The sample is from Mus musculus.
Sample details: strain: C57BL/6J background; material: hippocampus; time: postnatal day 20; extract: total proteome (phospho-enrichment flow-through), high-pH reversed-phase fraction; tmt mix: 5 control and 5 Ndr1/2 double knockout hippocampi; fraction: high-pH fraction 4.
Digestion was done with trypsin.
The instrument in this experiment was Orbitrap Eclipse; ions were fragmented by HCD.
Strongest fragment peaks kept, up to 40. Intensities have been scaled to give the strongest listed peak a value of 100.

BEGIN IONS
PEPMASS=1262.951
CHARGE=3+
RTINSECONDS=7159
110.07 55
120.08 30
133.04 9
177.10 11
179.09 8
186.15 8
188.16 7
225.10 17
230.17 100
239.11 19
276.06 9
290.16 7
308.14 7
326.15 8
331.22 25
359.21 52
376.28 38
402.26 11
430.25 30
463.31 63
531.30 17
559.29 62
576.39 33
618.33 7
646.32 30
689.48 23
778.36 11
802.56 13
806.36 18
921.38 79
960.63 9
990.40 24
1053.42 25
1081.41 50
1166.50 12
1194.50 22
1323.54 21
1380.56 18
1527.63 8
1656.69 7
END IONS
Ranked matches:
- (+229.16)-EAESC(+57.02)DC(+57.02)LQ(+0.98)GFQLTHSLGGGTGSGM(+15.99)GTLLISK(+229.16): very likely, 95%
Mods: a TMT 6/10/11-plex tag on the N-terminus, carbamidomethylation on C5, carbamidomethylation on C7, deamidation on Q9, oxidation on M25 and a TMT 6/10/11-plex tag on K32; Elemental formula: C153[13C]8H262N40[15N]2O56S3; Calculated monoisotopic mass: 3785.8316 Da; Bonds covered: 17 of 31; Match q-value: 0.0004
Identified fragments: y1 (376.28), y2 (463.31), y3 (576.39), y4 (689.48), y5 (802.56), y7 (960.63), b1 (359.21), b2 (430.25), b3 (559.29), b4 (646.32), b5 (806.36), b6 (921.38), b7 (1081.41), b8 (1194.50), b9 (1323.54), b10 (1380.56), b11 (1527.63), a1 (331.22), a2 (402.26), a3 (531.30), a4 (618.33), a5 (778.36), a7 (1053.42), a8 (1166.50), internal-HS (225.10), internal-TH (239.11), internal-C(+57.02)D (276.06), internal-THS-H2O (308.14), internal-THS (326.15), imm. H (110.07), imm. F (120.08), imm. C(cam) (133.04), whole tag (230.17)